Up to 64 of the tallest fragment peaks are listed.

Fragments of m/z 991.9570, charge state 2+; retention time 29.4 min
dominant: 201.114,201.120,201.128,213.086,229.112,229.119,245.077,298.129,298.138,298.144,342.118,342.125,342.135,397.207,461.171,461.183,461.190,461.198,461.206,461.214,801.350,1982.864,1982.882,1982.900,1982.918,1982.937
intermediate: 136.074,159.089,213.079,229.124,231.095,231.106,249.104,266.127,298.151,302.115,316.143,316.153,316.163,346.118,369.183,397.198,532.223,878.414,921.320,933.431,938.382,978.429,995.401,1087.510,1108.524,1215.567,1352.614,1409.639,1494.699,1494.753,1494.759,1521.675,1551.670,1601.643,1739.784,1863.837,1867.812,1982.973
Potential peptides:
* DLSVWDYAHQHGIPDET [high, 99%]
Theoretical neutral mass: 1981.8806 Da
Error: +9.5 ppm
Share of listed intensity explained: 28%
Cleavages seen: 9 of 16
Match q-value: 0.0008
Protein: Cathepsin Z (CTSZ, Q9UBR2)
Position in protein: 137-153
Residues whose order the peaks leave open: D1-L2, V4-H9, P14-D15
Peak assignments: 249.104: y2 | 461.190: y4 | 229.119: b2 | 316.153: b3 | 1087.510: b9 | 1215.567: b10 | 1352.614: b11 | 1409.639: b12 | 1863.837: b16 | 231.095: y2-H2O | 346.118: y3-H2O | 878.414: y8-H2O | 1551.670: y13-NH3 | 298.138: b3-H2O | 397.207: b4-H2O | 201.120: a2 | 1982.900: precursor | 342.135: PDE internal | 136.074: immonium Y | 159.089: immonium W

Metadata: The sample derives from Homo sapiens. Recorded for this sample: run type: fraction series; strain: IHW09075; material: HLA-homozygous B lymphoblastoid cells; medium: RPMI with 15% fetal bovine serum and sodium pyruvate; extract: HLA-DQ-bound peptides (SPVL3 antibody affinity eluate); fraction: RP-HPLC fraction 22. The workflow contained no protease digestion step. The spectra were recorded on TripleTOF 5600.